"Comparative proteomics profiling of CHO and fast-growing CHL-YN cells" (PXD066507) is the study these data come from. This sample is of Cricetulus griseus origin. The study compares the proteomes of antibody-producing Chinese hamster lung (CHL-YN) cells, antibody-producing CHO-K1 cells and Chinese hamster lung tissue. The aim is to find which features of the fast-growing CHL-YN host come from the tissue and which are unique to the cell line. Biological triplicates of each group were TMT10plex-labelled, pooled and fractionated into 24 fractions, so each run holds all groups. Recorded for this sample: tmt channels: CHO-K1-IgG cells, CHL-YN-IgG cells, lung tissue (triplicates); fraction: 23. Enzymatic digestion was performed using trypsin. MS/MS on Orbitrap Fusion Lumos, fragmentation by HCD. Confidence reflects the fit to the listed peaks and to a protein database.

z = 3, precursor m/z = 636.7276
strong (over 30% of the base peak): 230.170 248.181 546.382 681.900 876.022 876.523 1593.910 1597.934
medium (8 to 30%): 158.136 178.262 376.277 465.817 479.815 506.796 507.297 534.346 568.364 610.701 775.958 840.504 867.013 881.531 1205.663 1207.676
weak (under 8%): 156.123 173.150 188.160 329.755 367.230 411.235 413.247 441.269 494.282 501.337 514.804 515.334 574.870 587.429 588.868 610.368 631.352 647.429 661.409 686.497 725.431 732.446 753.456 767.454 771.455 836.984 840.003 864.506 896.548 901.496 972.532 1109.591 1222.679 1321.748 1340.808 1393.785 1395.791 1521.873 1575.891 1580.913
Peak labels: no ion series assigned
Putative peptide: unknown
Neutral mass: 1907.161 Da